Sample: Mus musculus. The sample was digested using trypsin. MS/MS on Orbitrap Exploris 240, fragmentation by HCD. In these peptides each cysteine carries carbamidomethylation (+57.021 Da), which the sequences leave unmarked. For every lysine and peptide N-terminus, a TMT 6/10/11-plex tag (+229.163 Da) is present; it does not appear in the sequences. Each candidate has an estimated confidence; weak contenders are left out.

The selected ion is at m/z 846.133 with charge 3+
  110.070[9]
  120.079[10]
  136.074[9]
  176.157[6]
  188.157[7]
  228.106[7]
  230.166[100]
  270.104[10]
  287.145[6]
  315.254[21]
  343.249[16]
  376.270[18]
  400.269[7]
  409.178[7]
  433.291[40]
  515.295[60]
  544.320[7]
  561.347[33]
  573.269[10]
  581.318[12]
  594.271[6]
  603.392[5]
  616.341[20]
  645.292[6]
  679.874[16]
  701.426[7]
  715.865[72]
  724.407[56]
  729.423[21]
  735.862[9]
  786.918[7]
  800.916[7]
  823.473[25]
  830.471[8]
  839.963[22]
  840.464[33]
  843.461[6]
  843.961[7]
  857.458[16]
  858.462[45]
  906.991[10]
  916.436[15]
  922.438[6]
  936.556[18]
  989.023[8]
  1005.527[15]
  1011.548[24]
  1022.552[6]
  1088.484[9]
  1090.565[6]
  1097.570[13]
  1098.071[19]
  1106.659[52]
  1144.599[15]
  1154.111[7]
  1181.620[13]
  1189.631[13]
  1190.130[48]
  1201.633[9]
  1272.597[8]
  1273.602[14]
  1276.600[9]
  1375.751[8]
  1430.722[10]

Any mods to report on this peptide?
Yep: deamidation on N11.

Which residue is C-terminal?
Lysine (K).

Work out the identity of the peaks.
- 376.270: y1
- 433.291: y2
- 561.347: y3
- 724.407: y4
- 823.473: y5
- 936.556: y6
- 1106.659: y8
- 1375.751: y11
- 839.963: y13^2+
- 1011.548: y16^2+
- 1097.570: y18^2+
- 343.249: b1
- 400.269: b2
- 515.295: b3
- 616.341: b4
- 729.423: b5
- 858.462: b6
- 1005.527: b7
- 581.318: b8^2+
- 1430.722: b11
- 715.865: b11^2+
- 800.916: b13^2+
- 857.458: b14^2+
- 906.991: b15^2+
- 544.320: y3-NH3
- 679.874: y11-NH3^2+
- 1144.599: b8-NH3
- 735.862: b12-NH3^2+
- 315.254: a1
- 701.426: a5
- 830.471: a6
- 270.104: int. GPN[+0.9840]
- 120.079: F immonium
- 136.074: Y immonium
- 230.166: intact tag
- 840.464: y13^2+ isotope
- 1098.071: y18^2+ isotope

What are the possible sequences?
IGDTIEFRGPN[+0.9840]GLLVYQGK
Match confidence: 99%
Runners-up: none found